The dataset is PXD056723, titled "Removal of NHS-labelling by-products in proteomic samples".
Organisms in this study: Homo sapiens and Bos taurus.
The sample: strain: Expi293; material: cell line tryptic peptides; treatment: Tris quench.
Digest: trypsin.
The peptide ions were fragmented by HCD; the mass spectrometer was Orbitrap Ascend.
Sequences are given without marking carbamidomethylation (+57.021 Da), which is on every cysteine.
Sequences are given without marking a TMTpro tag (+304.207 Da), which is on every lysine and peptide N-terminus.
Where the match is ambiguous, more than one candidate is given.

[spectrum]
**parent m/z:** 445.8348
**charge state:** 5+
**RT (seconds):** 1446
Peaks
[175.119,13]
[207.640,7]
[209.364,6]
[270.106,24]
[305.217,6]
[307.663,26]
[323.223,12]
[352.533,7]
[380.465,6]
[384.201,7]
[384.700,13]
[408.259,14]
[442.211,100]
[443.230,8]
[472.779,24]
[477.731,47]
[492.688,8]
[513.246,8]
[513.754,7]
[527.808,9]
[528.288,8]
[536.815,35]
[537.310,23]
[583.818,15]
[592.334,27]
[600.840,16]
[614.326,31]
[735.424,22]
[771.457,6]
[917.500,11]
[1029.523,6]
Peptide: HGDPGDAAQQEAKHR
Confidence in the match: 0.99
Other contenders: none
Calculated monoisotopic mass: 2224.1594 Da; Precursor neutral mass: 2224.138 Da; Residues the ladder does not order: H1-D3, P4-G5, A12-H14
Matched peaks: 175.12 is y1 | 270.11 is internal GDP | 307.66 is b3²⁺ | 384.70 is b5²⁺ | 408.26 is y4²⁺ | 442.21 is b6²⁺ | 472.78 is y5²⁺ | 477.73 is b7²⁺ | 513.25 is b8²⁺ | 527.81 is y6-H2O²⁺ | 536.82 is y6²⁺ | 592.33 is y7-NH3²⁺ | 600.84 is y7²⁺ | 614.33 is b3